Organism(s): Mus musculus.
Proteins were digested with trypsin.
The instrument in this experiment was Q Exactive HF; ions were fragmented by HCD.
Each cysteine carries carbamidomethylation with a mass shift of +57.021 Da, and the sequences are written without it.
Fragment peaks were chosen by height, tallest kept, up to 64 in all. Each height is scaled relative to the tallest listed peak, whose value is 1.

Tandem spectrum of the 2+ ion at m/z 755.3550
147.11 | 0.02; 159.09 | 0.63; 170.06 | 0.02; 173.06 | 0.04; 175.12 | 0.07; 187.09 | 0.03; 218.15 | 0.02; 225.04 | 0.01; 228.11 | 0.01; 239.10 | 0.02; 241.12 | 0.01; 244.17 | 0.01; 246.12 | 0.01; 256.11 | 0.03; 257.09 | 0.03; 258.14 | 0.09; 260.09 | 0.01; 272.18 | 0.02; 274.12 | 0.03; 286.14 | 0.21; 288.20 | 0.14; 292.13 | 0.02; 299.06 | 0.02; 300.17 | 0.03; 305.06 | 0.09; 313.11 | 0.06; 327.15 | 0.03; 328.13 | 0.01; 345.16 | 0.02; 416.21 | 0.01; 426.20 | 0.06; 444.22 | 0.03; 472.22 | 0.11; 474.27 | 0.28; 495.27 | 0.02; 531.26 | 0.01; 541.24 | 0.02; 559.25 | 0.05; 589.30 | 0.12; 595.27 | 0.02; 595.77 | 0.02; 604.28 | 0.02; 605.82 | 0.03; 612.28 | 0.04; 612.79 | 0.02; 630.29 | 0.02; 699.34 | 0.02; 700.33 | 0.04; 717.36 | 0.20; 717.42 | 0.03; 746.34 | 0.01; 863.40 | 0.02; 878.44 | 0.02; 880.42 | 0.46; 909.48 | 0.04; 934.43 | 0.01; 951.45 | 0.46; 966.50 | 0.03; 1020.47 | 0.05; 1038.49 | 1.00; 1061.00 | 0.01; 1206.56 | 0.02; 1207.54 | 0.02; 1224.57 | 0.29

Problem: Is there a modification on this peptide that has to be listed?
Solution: No modifications to list.

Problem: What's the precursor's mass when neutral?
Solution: Applying (m/z − 1.00728) × 2 yields 1508.695 Da.

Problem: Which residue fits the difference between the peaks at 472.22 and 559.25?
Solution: It works out to 87.03, which fits serine (S) (residue mass 87.03).

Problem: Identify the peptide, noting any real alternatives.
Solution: DGLWSAYQDGELR
Confidence in the match: very high

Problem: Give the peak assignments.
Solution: y1 175.12; y2 288.20; y4 474.27; y5 589.30; y6 717.36; y7 880.42; y8 951.45; y9 1038.49; y10 1224.57; y10^2 612.79; b2 173.06; b3 286.14; b4 472.22; b5 559.25; b6 630.29; y6-H2O 699.34; y6-NH3 700.33; y8-NH3 934.43; y9-H2O 1020.47; y10-H2O 1206.56; y10-NH3 1207.54; y10-NH3^2 604.28; b5-H2O 541.24; b6-H2O 612.28; a3 258.14; a4 444.22; a5 531.26; parent-H2O^2 746.34; int. WS-CO 246.12; int. WS-H2O 256.11; int. LW-CO 272.18; int. WS 274.12; int. YQ 292.13; int. LW 300.17; int. WSA-H2O 327.15; int. WSA 345.16; imm W 159.09

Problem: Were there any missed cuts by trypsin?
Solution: The peptide contains none.

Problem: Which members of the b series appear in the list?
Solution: b2, b3, b4, b5 and b6.

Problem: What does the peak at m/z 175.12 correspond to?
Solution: At m/z 175.12 the ion is y1, which denotes the last residue (R), charge 1+.

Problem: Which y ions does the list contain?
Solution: y1, y2, y4, y5, y6, y7, y8, y9 and y10.